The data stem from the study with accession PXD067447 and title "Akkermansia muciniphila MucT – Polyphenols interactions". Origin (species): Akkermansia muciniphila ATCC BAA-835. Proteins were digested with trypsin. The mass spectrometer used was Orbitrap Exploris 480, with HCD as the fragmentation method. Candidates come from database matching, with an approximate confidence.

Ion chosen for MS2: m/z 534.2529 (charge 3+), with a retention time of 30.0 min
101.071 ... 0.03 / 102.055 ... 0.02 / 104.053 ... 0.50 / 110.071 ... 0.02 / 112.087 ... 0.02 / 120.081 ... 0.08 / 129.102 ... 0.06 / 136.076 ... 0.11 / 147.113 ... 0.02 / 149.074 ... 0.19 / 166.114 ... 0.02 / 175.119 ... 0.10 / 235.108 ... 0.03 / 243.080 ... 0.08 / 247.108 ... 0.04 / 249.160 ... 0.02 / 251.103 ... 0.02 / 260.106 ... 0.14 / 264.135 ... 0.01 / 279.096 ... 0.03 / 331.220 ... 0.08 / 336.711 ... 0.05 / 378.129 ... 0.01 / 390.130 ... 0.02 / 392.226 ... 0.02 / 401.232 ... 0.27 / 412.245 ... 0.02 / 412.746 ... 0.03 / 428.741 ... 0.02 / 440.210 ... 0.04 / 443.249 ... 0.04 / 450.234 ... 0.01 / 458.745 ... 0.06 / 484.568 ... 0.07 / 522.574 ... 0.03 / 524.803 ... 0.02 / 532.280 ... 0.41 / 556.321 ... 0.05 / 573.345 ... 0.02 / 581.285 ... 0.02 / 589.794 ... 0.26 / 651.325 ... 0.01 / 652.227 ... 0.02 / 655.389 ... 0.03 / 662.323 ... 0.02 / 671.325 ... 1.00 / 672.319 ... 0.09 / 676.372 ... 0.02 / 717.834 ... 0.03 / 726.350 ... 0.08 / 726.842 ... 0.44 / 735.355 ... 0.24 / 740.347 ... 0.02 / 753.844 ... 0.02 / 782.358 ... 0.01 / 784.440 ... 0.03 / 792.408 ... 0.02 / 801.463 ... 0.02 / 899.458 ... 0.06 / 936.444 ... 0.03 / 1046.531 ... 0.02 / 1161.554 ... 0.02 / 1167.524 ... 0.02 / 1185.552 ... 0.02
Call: MQYDFDEVIERR [98%]
Elemental formula: C69H105N19O23S; Calculated monoisotopic mass: 1599.7351 Da; Precursor error: +1.1 ppm; Intensity explained: 81%; Bonds covered: 10 of 11; Source protein: cysteine-S-conjugate beta-lyase (Amuc_2102, B2UPN3); Species: Akkermansia muciniphila; Measured neutral mass: 1599.737 Da
Labelled peaks: immonium Q = 101.071; immonium E = 102.055; immonium M = 104.053; immonium R-NH3 = 112.087; immonium F = 120.081; immonium Y = 136.076; y_2++ = 166.114; y_1+ = 175.119; b_2-NH3+ = 243.080; int YD-CO = 251.103; b_2+ = 260.106; int YD = 279.096; y_2+ = 331.220; y_5++ = 336.711; int DFD = 378.129; y_6-H2O++ = 392.226; y_6++ = 401.232; y_7-NH3++ = 450.234; y_7++ = 458.745; y_8++ = 532.280; y_4-NH3+ = 556.321; y_4+ = 573.345; y_9-NH3++ = 581.285; y_9++ = 589.794; y_5-NH3+ = 655.389; y_10-H2O++ = 662.323; y_10++ = 671.325; y_11-H2O++ = 726.350; y_11-NH3++ = 726.842; y_11++ = 735.355; y_6+ = 801.463; y_7-NH3+ = 899.458; y_8-NH3+ = 1046.531; y_9-NH3+ = 1161.554